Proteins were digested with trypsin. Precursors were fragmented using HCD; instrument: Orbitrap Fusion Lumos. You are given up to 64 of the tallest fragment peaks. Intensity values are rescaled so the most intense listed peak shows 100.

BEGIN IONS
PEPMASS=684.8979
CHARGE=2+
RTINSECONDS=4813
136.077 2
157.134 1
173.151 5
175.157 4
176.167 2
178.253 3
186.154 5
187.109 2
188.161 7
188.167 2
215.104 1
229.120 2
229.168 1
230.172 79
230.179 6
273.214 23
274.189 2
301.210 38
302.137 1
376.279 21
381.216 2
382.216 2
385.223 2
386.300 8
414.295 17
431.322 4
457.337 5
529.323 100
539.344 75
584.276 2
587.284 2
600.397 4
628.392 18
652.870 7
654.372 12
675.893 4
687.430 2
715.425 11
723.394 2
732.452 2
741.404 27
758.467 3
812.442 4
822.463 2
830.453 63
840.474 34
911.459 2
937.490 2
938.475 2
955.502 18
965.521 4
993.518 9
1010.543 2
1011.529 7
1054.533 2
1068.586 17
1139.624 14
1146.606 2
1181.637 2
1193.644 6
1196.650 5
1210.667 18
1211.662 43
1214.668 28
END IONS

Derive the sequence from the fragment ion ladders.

Precursor m/z 684.8979, charge 2+, neutral mass 1367.781 Da.

y series, C-terminal end first, starting from the mass of water plus a proton (19.018):
y1 376.279: +357.261 = K(+229.16)
y2 539.344: +163.065 = Y
y3 654.372: +115.028 = D
y4 741.404: +87.032 = S
y5 840.474: +99.070 = V
y6 955.502: +115.028 = D
y7 1068.586: +113.084 = L/I
The whole peptide (MH+) lies 300.20 above the last y ion, matching A with the terminal +229.16

b fragments, read from the N-terminus, starting with one proton (1.007):
b1 301.210: +300.203 = A with the terminal +229.16
b2 414.295: +113.085 = L/I
b3 529.323: +115.028 = D
b4 628.392: +99.069 = V
b5 715.425: +87.033 = S
b6 830.453: +115.028 = D
b7 993.518: +163.065 = Y
MH+ less water exceeds the last b ion by 357.26, corresponding to K(+229.16)

The peptide in the match is [+229.1629]-ALDVSDYK[+229.1629], at 1367.770 Da by calculation. Note that the steps do not separate L from I.

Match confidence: high
Fragment matches: {"529.32": "b3", "230.17": "cleaved tag", "539.34": "y2", "830.45": "b6", "301.21": "b1", "840.47": "y5", "741.40": "y4", "273.21": "a1", "376.28": "y1", "955.50": "y6", "628.39": "b4", "1068.59": "y7", "414.30": "b2", "654.37": "y3", "715.43": "b5", "993.52": "b7", "386.30": "a2", "600.40": "a4", "675.89": "precursor-H2O++", "812.44": "b6-H2O", "965.52": "a7", "687.43": "a5", "938.48": "y6-NH3", "822.46": "y5-H2O", "723.39": "y4-H2O", "136.08": "immonium Y", "937.49": "y6-H2O", "229.12": "internal-LD", "187.11": "internal-VS", "302.14": "internal-DVS", "215.10": "internal-DV"}